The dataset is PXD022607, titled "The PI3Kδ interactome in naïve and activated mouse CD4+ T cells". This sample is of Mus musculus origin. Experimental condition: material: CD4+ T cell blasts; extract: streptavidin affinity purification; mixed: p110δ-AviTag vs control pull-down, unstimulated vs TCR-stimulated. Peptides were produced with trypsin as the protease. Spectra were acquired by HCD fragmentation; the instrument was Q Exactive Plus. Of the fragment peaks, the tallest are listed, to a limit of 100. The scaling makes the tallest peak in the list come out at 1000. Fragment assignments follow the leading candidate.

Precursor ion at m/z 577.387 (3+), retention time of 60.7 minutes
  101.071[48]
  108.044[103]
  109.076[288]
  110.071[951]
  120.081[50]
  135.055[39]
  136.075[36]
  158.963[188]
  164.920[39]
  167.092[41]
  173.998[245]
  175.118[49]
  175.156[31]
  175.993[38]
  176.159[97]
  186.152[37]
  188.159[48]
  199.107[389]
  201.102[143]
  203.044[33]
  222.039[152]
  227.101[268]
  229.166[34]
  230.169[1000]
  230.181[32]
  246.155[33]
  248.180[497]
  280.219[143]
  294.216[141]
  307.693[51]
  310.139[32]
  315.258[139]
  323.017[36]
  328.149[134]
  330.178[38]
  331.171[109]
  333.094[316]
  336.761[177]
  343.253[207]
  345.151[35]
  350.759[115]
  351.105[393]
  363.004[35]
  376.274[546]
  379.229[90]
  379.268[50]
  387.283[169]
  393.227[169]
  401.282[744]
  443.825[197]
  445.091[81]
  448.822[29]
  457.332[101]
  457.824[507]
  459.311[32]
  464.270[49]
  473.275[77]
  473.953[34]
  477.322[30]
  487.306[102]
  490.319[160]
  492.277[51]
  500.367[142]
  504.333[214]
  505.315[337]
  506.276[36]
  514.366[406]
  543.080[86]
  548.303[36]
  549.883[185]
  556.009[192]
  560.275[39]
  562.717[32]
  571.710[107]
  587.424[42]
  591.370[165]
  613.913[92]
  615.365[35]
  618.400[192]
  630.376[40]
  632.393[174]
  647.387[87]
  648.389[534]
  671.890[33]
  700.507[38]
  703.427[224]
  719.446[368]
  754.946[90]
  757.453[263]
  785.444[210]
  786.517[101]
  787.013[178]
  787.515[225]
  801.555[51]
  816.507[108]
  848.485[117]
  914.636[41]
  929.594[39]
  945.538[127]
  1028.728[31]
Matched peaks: 230.169 is whole tag | 401.282 is b3++ | 376.274 is y1 | 457.824 is b4++ | 514.366 is b5++ | 703.427 is y4 | 504.333 is y2 | 549.883 is b6++ | 632.393 is y3 | 294.216 is b1++ | 350.759 is b2++ | 816.507 is y5 | 571.710 is precursor-NH3+++ | 487.306 is y2-NH3 | 613.913 is b7++ | 801.555 is b3 | 101.071 is Imm-Q | 587.424 is b1 | 914.636 is b4 | 929.594 is y6 | 700.507 is b2 | 615.365 is y3-NH3 | 448.822 is b4-H2O++
Best match: (tmt)-K(tmt)LTLLAQQK(tmt) - high
Mods: a TMT 6/10/11-plex tag on the N-terminus, a TMT 6/10/11-plex tag on K1 and a TMT 6/10/11-plex tag on K9
Calculated mass: 1729.1434 Da
Intensity explained: 32%
Bond coverage: 8 of 8
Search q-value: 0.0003
Protein: Long-chain-fatty-acid--CoA ligase 4 (Acsl4, Q9QUJ7)
Position in protein: 622-630
Species: Mus musculus
Measured neutral mass: 1729.139 Da